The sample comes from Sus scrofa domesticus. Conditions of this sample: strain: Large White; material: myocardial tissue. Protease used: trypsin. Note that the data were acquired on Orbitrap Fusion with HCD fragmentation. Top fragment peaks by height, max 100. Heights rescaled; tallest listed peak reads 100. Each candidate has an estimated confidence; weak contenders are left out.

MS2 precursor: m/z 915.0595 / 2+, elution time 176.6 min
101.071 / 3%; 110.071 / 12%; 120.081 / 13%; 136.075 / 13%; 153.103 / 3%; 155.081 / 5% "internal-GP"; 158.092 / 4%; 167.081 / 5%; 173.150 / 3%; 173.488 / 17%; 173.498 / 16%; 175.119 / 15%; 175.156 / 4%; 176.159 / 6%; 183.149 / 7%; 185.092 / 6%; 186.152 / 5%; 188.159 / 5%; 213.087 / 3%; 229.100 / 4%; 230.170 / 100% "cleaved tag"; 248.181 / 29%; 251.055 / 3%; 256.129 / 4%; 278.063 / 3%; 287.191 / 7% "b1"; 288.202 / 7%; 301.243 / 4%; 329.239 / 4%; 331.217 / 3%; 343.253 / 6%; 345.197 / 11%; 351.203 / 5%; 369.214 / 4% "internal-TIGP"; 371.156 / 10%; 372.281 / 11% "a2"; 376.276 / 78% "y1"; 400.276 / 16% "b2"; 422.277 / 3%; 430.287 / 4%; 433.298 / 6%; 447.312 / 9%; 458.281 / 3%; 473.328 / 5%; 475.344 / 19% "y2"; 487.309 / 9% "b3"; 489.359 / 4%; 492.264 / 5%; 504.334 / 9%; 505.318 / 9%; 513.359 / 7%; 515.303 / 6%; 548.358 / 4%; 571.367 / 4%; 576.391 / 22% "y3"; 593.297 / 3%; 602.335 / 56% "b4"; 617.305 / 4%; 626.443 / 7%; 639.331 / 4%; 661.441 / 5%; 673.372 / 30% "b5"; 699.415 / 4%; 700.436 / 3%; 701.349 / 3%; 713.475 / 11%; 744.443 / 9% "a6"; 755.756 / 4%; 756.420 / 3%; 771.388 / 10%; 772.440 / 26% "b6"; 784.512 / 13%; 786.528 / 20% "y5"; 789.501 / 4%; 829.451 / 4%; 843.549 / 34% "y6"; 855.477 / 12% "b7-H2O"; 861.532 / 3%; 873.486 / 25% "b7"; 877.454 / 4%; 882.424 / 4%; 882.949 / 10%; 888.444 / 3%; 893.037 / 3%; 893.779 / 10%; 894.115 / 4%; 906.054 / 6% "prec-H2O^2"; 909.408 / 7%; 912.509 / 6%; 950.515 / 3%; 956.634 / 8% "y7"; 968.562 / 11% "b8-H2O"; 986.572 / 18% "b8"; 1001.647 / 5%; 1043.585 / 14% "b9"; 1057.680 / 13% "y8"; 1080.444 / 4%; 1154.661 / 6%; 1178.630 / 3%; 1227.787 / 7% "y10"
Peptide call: (+229.16)-GLSDAVTIGPITVK(+229.16) - very strong, 99%
PTMs: a TMT 6/10/11-plex tag on the N-terminus and a TMT 6/10/11-plex tag on K14 | Formula: C77[13C]8H147N17[15N]2O24 | Precursor error: -1.7 ppm | Share of listed intensity explained: 54% | Cleavages seen: 12 of 13 | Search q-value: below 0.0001 | Measured neutral mass: 1828.104 Da | Residues the ladder does not order: P10-I11